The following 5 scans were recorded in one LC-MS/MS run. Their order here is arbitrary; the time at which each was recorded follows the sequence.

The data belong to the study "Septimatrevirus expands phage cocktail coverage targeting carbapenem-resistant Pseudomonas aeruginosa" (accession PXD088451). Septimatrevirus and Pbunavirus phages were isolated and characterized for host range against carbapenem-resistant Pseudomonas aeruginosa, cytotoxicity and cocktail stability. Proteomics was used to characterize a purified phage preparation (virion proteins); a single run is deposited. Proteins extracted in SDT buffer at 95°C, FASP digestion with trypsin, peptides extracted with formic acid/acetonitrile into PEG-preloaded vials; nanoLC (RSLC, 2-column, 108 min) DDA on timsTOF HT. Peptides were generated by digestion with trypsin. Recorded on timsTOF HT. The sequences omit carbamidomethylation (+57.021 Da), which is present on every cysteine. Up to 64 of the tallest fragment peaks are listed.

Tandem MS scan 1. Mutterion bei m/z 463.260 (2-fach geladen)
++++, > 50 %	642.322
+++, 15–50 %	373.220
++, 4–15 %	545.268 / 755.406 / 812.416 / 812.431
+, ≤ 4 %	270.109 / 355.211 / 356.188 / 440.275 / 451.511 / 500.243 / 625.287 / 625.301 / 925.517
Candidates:
- LGLPGDPTR (99%)
Annotated peaks:
- y6, 642.322
- y3, 373.220
- y5, 545.268
- y7, 755.406
- y8, 812.431
- int(PGD), 270.109
- parent, 925.517
- y3-H2O, 355.211
- y6-NH3, 625.301
RT: 47.6 min

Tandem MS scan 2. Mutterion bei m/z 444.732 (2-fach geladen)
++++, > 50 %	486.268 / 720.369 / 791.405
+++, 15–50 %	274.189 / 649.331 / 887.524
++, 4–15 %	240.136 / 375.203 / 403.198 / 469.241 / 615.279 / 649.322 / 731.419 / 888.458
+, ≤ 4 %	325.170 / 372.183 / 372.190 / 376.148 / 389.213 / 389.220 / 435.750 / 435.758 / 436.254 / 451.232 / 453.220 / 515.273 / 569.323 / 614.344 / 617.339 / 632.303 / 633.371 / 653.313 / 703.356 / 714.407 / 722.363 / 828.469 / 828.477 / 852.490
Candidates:
- PAAYPDVR (99%)
Annotated peaks:
- y7, 791.405
- y6, 720.369
- y4, 486.268
- y2, 274.189
- y5, 649.331
- parent, 888.458
- y4-NH3, 469.241
- a4, 375.203
- b4, 403.198
- b6, 615.279
- b3, 240.136
- y5^2, 325.170
- y3-NH3, 372.190
- y5-NH3, 632.303
- int(YPD), 376.148
- y3, 389.213
RT: 35.1 min

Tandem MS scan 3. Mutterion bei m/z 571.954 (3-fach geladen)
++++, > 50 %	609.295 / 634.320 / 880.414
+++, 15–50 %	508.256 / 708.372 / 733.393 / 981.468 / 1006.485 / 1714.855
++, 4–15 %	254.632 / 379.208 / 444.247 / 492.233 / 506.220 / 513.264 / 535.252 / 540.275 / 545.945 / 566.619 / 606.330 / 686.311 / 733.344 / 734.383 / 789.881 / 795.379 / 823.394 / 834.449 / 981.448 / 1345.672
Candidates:
- KGADYVVTGDVTEFGR (99%)
Annotated peaks:
- y5, 609.295
- b6, 634.320
- y8, 880.414
- y9, 981.468
- b7, 733.393
- y4, 508.256
- y6, 708.372
- b10, 1006.485
- y3, 379.208
- b5, 535.252
- y7, 823.394
- b8, 834.449
- y4^2, 254.632
- a6, 606.330
- b14-NH3^2, 733.344
RT: 56.5 min

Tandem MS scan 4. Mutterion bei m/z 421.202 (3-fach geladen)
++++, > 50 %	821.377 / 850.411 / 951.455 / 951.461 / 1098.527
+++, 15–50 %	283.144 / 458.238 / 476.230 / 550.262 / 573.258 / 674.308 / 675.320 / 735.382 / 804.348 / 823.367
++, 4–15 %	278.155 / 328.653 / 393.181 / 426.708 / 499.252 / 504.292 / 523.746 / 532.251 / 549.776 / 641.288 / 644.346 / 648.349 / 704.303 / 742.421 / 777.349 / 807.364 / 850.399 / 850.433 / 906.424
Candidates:
- YFTDSVRN(+0.98)MK (98%)
Annotated peaks:
- y7, 850.411
- y8, 951.455
- y9, 1098.527
- y6, 735.382
- a2, 283.144
- y8^2, 476.230
- int(DSVR), 458.238
- y5, 648.349
- y9^2, 549.776
- y3, 393.181
- y2, 278.155
- y4-NH3, 532.251
RT: 42.7 min

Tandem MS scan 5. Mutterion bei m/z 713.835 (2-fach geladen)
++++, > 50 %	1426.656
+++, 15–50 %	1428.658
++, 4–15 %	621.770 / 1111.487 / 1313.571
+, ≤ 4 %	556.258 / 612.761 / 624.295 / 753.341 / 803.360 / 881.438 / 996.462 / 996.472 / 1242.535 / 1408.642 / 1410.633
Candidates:
- IAMN(+0.98)DKEYDQAK (99%)
Annotated peaks:
- parent, 1426.656
- y10^2, 621.770
- y11, 1313.571
- y9, 1111.487
- y8, 996.462
- y7, 881.438
- y5, 624.295
- y6, 753.341
- b7, 803.360
- y10-H2O^2, 612.761
- y10, 1242.535
RT: 34.5 min